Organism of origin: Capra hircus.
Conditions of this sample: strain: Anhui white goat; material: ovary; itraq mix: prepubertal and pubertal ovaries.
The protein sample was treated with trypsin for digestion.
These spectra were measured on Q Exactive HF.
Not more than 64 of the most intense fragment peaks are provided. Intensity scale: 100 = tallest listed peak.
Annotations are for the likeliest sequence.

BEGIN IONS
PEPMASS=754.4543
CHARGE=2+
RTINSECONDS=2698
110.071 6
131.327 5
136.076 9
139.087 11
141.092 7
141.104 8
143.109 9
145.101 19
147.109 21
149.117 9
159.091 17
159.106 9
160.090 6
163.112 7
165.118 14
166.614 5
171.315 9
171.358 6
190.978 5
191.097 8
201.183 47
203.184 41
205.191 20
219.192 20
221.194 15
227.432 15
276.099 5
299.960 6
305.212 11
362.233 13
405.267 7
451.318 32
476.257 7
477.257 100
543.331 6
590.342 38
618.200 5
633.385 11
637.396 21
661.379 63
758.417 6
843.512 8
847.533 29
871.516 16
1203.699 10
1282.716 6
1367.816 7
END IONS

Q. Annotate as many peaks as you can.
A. 451.318 y1 +K[iTRAQ8plex] | 637.396 y2 +W | 847.533 y4 +PL | 362.233 b1 +[iTRAQ8plex]-G | 477.257 b2 +D | 590.342 b3 +L | 661.379 b4 +A | 871.516 b6 +PL | 633.385 a4 | 159.091 imm W | 305.212 cleaved tag

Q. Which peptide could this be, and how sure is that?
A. [iTRAQ8plex]-GDLAPLWK[iTRAQ8plex] [0.99]

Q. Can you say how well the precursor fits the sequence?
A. m/z calculated: 754.4583. Resulting error: -5.3 ppm.